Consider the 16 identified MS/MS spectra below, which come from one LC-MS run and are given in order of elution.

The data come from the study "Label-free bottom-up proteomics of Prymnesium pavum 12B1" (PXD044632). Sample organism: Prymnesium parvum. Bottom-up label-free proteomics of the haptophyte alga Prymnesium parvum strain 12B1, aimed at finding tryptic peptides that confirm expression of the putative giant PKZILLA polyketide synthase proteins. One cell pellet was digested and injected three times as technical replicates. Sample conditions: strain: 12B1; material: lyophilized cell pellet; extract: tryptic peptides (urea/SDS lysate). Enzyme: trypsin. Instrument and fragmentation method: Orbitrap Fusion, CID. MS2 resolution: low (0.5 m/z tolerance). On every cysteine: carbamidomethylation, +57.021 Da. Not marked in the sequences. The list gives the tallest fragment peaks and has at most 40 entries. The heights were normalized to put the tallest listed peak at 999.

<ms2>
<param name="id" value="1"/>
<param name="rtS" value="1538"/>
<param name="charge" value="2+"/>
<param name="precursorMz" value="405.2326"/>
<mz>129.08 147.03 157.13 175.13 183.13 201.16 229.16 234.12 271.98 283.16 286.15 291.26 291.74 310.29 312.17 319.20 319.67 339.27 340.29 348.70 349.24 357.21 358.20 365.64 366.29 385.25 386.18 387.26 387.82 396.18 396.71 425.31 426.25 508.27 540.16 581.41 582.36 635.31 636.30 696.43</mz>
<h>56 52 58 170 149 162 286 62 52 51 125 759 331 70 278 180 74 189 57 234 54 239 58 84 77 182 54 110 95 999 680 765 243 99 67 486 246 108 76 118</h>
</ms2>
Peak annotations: 175.13 = y1 +R | 312.17 = y2 +H | 425.31 = y3 +L | 581.41 = y5 +GV | 291.26 = y5++ | 696.43 = y6 +D | 348.70 = y6++ | 229.16 = b2 +LD | 286.15 = b3 +G | 385.25 = b4 +V | 635.31 = b6 +LH | 157.13 = y1-H2O | 201.16 = a2 | 357.21 = a4 | 396.18 = prec-H2O++ | 386.18 = b4 iso1 | 426.25 = y3 iso1 | 582.36 = y5 iso1
Possible identities:
1. LDGVLHR (0.98)
Formula: C35H60N12O10
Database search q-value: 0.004
Organism: Prymnesium parvum

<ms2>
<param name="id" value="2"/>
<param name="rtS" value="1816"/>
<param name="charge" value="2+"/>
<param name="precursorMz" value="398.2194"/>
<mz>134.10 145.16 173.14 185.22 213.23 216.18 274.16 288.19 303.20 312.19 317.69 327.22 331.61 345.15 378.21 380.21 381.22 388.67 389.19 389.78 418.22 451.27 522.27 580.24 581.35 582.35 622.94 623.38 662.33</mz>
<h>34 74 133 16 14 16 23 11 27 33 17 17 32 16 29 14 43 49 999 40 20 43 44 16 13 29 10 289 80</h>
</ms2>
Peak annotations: 288.19 = y2 +LR | 451.27 = y3 +Y | 522.27 = y4 +A | 623.38 = y5 +T | 312.19 = y5++ | 173.14 = b2 +TA | 274.16 = b3 +T | 345.15 = b4 +A | 303.20 = y5-H2O++ | 327.22 = b4-H2O | 145.16 = a2 | 389.19 = prec-H2O++
Possible identities:
1. TATAYLR (0.98)
Formula: C35H58N10O11
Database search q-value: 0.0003
Organism: Prymnesium parvum

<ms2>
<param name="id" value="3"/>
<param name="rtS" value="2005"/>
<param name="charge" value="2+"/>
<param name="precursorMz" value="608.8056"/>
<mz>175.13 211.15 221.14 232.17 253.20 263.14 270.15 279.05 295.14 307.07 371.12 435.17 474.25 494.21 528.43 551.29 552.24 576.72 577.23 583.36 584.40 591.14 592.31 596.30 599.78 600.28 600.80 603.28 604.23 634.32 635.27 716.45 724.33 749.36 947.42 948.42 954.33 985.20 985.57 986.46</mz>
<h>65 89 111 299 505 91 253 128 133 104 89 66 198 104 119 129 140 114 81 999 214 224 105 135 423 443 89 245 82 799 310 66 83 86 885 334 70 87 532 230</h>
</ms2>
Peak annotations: 175.13 = y1 +R | 232.17 = y2 +G | 474.25 = y4 +IE | 634.32 = y5 +C | 749.36 = y6 +D | 947.42 = y8 +PT | 552.24 = y9++ +R | 270.15 = b2 +IR | 583.36 = b5 +PTD | 985.57 = b8 +CIE | 253.20 = b2-NH3 | 600.28 = prec-H2O++ | 584.40 = b5 iso1 | 635.27 = y5 iso1 | 948.42 = y8 iso1 | 986.46 = b8 iso1
Possible identities:
1. IRPTDCIEGR (0.99)
Formula: C49H85N17O17S
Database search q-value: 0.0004
Organism: Prymnesium parvum

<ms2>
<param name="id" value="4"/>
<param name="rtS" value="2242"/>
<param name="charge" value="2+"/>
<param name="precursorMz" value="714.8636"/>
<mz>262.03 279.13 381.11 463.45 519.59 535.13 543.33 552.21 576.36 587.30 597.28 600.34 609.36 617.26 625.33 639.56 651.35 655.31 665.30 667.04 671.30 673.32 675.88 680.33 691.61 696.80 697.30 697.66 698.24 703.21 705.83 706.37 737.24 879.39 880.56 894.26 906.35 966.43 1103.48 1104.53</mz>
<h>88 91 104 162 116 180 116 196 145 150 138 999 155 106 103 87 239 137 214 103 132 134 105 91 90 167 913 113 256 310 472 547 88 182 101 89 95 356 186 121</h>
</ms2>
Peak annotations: 262.03 = y2 +SR | 879.39 = y7 | 966.43 = y8 +S | 1103.48 = y9 +H | 552.21 = y9++ | 665.30 = y11++ +LL | 463.45 = b4 or b8++ | 705.83 = prec-H2O++ | 880.56 = y7 iso1 | 1104.53 = y9 iso1
Possible identities:
1. VLLHSSCQEISR (0.90)
Formula: C59H101N19O20S
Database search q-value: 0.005
Organism: Prymnesium parvum

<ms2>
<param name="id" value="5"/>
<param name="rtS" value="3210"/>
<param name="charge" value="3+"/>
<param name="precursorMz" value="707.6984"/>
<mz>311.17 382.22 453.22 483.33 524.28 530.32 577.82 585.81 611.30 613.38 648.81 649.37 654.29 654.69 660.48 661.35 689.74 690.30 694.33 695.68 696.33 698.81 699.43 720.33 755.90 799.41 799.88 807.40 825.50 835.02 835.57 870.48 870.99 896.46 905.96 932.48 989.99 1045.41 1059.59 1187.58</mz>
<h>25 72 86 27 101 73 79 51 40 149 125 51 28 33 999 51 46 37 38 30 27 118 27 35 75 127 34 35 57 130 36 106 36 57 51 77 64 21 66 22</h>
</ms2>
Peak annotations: 577.82 = y12++ | 613.38 = y13++ +A | 648.81 = y14++ +A | 755.90 = y16++ +TL | 799.41 = y17++ +S | 835.02 = y18++ +A | 870.48 = y19++ +A | 905.96 = y20++ +A | 989.99 = y22++ +PA | 660.48 = y22+++ | 311.17 = b4 | 382.22 = b5 +A | 453.22 = b6 +A | 524.28 = b7 +A | 611.30 = b8 +S | 896.46 = b11 +TLA | 696.33 = y15-H2O++ | 932.48 = y21-H2O++ | 694.33 = b9-H2O | 807.40 = b10-H2O
Possible identities:
1. AAPAAAASTLAAPTGGVSAEHATK (0.90)
Formula: C90H149N27O32
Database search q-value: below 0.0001
Organism: Prymnesium parvum

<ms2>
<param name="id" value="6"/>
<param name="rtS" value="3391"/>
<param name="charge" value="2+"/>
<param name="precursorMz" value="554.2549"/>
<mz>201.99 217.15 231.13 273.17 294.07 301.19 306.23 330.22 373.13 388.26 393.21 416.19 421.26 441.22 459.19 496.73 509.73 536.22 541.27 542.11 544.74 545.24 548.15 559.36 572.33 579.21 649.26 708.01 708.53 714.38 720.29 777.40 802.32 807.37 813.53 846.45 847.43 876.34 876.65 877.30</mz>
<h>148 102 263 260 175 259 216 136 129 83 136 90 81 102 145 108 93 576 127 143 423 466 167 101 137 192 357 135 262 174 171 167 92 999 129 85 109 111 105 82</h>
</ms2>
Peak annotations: 306.23 = y2 +MR | 421.26 = y3 +D | 536.22 = y4 +D | 649.26 = y5 +L | 720.29 = y6 +A | 807.37 = y7 +S | 201.99 = b3 +SGG | 301.19 = b4 +V | 388.26 = b5 +S | 459.19 = b6 +A | 572.33 = b7 +L | 802.32 = b9 +DD | 441.22 = b6-H2O | 273.17 = a4 | 545.24 = prec-H2O++
Possible identities:
1. SGGVSALDDMR (0.99)
Formula: C43H74N14O18S
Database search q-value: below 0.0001
Organism: Prymnesium parvum

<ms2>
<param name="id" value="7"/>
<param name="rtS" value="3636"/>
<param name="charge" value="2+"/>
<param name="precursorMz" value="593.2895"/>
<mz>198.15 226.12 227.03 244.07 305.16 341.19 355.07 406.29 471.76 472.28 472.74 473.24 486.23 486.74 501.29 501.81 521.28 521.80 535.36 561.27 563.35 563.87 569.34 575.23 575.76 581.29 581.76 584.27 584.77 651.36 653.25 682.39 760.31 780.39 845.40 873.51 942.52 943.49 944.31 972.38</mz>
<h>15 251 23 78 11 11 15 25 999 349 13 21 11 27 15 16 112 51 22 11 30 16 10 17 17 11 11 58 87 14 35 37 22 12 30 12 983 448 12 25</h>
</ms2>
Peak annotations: 406.29 = y4 | 535.36 = y5 +E | 682.39 = y6 +F | 845.40 = y7 +Y | 942.52 = y8 +P | 471.76 = y8++ | 521.28 = y9++ +V | 244.07 = b3 +GSV | 651.36 = b6 +PYF | 780.39 = b7 +E | 226.12 = b3-H2O | 584.27 = prec-H2O++ | 943.49 = y8 iso1
Possible identities:
1. GSVPYFETSAK (0.99)
Formula: C54H80N12O18
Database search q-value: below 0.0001
Organism: Prymnesium parvum

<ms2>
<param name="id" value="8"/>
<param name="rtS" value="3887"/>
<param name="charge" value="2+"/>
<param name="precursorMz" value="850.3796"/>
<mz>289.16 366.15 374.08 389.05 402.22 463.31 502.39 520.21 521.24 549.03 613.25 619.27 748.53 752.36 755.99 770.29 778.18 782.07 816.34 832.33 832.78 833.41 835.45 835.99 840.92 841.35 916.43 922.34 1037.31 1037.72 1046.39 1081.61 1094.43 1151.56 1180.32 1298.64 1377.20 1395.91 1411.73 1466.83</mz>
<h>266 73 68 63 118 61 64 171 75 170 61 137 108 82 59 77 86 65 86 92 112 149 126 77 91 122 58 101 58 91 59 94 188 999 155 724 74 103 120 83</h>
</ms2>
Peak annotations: 463.31 = y5 | 520.21 = y6 +G | 619.27 = y7 +V | 748.53 = y8 +E | 835.45 = y9 +S | 922.34 = y10 +S | 1037.72 = y11 +D | 1094.43 = y12 +G | 1151.56 = y13 +G | 1298.64 = y14 +F | 1411.73 = y15 +L | 770.29 = y17++ +GA | 289.16 = b3 +CGA | 402.22 = b4 +L | 549.03 = b5 +F | 778.18 = b8 +GGD | 1081.61 = b11 +SSE | 1180.32 = b12 +V | 1466.83 = b16 | 502.39 = y6-H2O | 374.08 = a4 | 841.35 = prec-H2O++
Possible identities:
1. CGALFGGDSSEVGSAASK (0.99)
Formula: C69H110N20O28S
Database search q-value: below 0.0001
Organism: Prymnesium parvum

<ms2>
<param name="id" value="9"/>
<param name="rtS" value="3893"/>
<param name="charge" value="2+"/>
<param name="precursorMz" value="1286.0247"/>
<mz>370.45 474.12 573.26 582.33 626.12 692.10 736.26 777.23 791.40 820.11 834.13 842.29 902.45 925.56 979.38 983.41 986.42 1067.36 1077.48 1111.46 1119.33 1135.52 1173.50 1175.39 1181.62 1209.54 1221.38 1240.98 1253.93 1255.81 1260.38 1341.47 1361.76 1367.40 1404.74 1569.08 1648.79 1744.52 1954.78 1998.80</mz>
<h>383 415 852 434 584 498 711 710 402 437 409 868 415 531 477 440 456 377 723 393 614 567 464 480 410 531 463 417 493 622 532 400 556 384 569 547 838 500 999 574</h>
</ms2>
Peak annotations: 573.26 = y5 | 736.26 = y6 +Y | 979.38 = y9 +ATA | 1341.47 = y12 +DCS | 1954.78 = y18 | 1077.48 = y20++ +AQ | 1173.50 = b11 | 1998.80 = b19
Possible identities:
1. AACDAQPECVAGDCSATAYPSDVR (0.90)
Formula: C102H159N31O41S3
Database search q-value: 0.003
Organism: Prymnesium parvum

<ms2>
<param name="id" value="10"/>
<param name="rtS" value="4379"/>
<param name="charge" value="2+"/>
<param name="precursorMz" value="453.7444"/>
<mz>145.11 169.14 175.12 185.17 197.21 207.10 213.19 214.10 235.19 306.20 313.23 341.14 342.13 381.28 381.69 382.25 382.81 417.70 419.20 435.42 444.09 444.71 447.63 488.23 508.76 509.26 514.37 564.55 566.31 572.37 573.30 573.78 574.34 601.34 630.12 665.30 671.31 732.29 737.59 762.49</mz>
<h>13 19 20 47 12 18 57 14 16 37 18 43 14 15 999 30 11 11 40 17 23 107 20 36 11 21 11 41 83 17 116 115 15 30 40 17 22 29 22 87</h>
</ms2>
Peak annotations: 175.12 = y1 +R | 306.20 = y2 +M | 419.20 = y3 +L | 566.31 = y4 +F | 762.49 = y6 +PV | 381.69 = y6++ | 341.14 = b4 | 488.23 = b5 +F | 601.34 = b6 +L | 732.29 = b7 +M | 573.30 = a6 | 444.71 = prec-H2O++
Possible identities:
1. GSPVFLMR (0.99)
Formula: C41H67N11O10S
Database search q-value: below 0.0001
Organism: Prymnesium parvum

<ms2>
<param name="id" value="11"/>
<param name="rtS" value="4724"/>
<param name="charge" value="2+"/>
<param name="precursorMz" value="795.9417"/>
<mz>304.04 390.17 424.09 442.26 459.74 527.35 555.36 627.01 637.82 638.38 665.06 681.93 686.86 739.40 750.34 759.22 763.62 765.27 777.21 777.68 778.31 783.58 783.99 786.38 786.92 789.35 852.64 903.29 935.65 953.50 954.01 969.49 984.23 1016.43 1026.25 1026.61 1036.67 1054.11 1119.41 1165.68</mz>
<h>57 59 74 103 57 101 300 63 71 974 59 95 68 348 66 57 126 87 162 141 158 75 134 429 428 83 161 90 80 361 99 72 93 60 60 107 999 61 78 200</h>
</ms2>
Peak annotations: 638.38 = y6 | 1036.67 = y10 | 1165.68 = y11 +E | 555.36 = b6 | 953.50 = b10 | 935.65 = b10-H2O | 527.35 = a6 | 739.40 = y7 or b8 | 852.64 = y8 or b9 | 786.92 = prec-H2O++
Possible identities:
1. LALGAEPSLTPPPATR (0.90)
Formula: C71H119N19O22
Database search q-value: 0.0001
Organism: Prymnesium parvum

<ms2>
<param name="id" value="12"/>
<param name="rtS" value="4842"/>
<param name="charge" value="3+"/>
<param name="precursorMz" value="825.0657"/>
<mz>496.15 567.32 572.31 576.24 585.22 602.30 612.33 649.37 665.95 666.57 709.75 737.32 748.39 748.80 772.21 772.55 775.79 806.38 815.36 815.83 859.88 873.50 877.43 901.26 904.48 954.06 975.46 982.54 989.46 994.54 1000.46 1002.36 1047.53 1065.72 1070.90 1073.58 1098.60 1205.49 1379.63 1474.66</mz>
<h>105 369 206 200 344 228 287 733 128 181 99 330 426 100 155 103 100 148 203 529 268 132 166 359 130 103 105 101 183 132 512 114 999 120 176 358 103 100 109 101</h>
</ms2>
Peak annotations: 496.15 = y4 | 737.32 = y7 +AVA | 994.54 = y10 +GSL | 1065.72 = y11 +A | 904.48 = b20++ | 989.46 = b22++ +VA | 1070.90 = b23++ +Y | 649.37 = y6-NH3 | 859.88 = b19-H2O++ | 567.32 = y5 or b6 | 954.06 = y20++ or b21++
Possible identities:
1. AEAHGTGTALGDPTEAGSLAVAYGTR (0.90)
Formula: C104H165N31O39
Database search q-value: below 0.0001

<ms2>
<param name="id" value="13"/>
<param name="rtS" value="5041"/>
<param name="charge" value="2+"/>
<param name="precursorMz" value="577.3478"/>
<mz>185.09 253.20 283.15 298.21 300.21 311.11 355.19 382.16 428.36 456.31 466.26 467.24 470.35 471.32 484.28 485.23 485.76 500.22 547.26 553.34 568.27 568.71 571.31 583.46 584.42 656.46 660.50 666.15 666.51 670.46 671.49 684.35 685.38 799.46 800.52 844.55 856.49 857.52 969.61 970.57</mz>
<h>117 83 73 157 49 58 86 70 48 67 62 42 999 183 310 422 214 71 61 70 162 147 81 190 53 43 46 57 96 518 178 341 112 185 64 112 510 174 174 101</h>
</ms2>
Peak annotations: 470.35 = y4 | 583.46 = y5 +L | 670.46 = y6 +S | 799.46 = y7 +E | 856.49 = y8 +G | 969.61 = y9 +L | 485.23 = y9++ | 185.09 = b2 +LA | 298.21 = b3 +L | 355.19 = b4 +G | 484.28 = b5 +E | 571.31 = b6 +S | 684.35 = b7 +L | 466.26 = b5-H2O | 553.34 = b6-H2O | 456.31 = a5 | 656.46 = a7 | 568.27 = prec-H2O++ | 471.32 = y4 iso1 | 584.42 = y5 iso1 | 671.49 = y6 iso1 | 685.38 = b7 iso1 | 800.52 = y7 iso1 | 857.52 = y8 iso1 | 970.57 = y9 iso1
Possible identities:
1. LALGESLPVVR (0.99)
Formula: C52H92N14O15
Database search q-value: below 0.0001
Organism: Prymnesium parvum

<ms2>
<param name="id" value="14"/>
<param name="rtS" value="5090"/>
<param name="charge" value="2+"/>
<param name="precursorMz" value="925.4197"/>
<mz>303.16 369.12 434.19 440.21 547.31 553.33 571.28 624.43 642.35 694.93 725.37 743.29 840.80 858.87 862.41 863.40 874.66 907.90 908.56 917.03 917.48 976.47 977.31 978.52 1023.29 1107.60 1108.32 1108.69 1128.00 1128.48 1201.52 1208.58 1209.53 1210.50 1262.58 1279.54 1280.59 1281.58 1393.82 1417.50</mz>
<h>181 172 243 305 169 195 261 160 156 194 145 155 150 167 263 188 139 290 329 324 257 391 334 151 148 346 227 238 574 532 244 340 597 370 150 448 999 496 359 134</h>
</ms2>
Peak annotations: 303.16 = y3 +GAR | 434.19 = y4 +M | 547.31 = y5 +L | 862.41 = y8 +GEE | 976.47 = y9 +N | 1107.60 = y10 +M | 1208.58 = y11 +T | 1279.54 = y12 +A | 571.28 = b6 | 642.35 = b7 +A | 743.29 = b8 +T | 1262.58 = y12-NH3 | 369.12 = b4-H2O | 440.21 = b5-H2O | 553.33 = b6-H2O | 624.43 = b7-H2O | 725.37 = b8-H2O | 863.40 = y8 iso1
Possible identities:
1. EAEGAIATMNGEELMGAR (0.90)
Formula: C74H124N22O29S2
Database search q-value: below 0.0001
Organism: Prymnesium parvum

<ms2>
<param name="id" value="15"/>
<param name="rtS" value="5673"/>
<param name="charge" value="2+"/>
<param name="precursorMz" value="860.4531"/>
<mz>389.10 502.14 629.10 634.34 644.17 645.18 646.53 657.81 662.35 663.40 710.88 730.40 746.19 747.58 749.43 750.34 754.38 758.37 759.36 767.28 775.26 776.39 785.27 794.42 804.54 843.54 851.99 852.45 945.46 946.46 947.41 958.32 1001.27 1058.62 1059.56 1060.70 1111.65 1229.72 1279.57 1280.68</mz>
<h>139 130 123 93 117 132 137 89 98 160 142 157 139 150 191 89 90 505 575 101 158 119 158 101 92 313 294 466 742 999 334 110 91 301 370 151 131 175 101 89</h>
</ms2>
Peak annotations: 749.43 = y7 | 945.46 = y9 +PV | 1058.62 = y10 +I | 662.35 = b6 | 775.26 = b7 +I | 1279.57 = b12 | 644.17 = b6-H2O | 645.18 = b6-NH3 | 758.37 = b7-NH3 | 634.34 = a6 | 750.34 = y7 iso1 | 1280.68 = b12 iso1
Possible identities:
1. LNTYGIIPVHNGPPLD (0.90)
Formula: C79H122N20O23
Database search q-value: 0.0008
Organism: Prymnesium parvum

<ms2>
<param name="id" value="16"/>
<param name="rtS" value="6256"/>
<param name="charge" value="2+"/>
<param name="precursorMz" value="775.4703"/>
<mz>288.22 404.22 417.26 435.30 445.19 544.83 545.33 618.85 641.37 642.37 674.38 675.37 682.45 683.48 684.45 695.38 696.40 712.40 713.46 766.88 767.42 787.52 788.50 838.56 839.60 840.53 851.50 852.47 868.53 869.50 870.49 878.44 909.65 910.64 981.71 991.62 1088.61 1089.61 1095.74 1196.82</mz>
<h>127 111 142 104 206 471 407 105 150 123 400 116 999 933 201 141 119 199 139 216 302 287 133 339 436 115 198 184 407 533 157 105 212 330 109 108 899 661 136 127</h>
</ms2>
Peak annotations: 288.22 = y2 +LR | 682.45 = y6 | 838.56 = y8 +GV | 909.65 = y9 +A | 641.37 = b7 | 712.40 = b8 +A | 868.53 = b10 +GV | 695.38 = b8-NH3 | 851.50 = b10-NH3 | 767.42 = prec-NH3++
Possible identities:
1. AVALTNAAGVPLAILR (0.90)
Formula: C70H124N20O19
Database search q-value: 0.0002
Organism: Prymnesium parvum